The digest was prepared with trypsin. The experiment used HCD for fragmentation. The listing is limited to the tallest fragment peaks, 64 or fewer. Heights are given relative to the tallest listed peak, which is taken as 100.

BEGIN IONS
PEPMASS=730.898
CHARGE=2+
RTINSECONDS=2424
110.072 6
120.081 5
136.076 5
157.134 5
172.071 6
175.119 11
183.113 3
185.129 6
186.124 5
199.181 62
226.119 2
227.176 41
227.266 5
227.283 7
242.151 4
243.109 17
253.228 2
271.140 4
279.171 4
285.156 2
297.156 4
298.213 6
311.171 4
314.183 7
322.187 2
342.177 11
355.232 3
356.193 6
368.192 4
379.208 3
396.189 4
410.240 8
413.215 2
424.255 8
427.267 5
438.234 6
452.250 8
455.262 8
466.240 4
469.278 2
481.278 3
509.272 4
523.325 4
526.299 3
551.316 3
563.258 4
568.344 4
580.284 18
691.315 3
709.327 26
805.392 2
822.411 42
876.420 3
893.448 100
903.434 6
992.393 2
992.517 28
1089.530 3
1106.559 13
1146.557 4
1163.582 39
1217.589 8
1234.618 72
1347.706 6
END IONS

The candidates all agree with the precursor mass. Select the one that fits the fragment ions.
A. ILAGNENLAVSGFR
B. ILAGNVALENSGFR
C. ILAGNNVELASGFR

ILAGNVALENSGFR, option B. Ion types: b and y; matched: 13 for A, 18 for B and 13 for C.

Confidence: 99%
Peak labels:
immonium F 120.081
int(LA-CO) 157.134
int(GN) 172.071
y1 175.119
int(LA) 185.129
a2 199.181
b2 227.176
int(LAG) 242.151
int(AGN) 243.109
int(GNV) 271.140
int(NVA) 285.156
b3 298.213
y2 322.187
int(AGNV) 342.177
b4 355.232
int(LAGN) 356.193
y3 379.208
b5-NH3 452.250
y4 466.240
b5 469.278
b6-NH3 551.316
y5-NH3 563.258
b6 568.344
y5 580.284
y6-H2O 691.315
y6 709.327
y7-NH3 805.392
y7 822.411
y8-NH3 876.420
y8 893.448
y9 992.517
y10-NH3 1089.530
y10 1106.559
y11-NH3 1146.557
y11 1163.582
y12-NH3 1217.589
y12 1234.618
y13 1347.706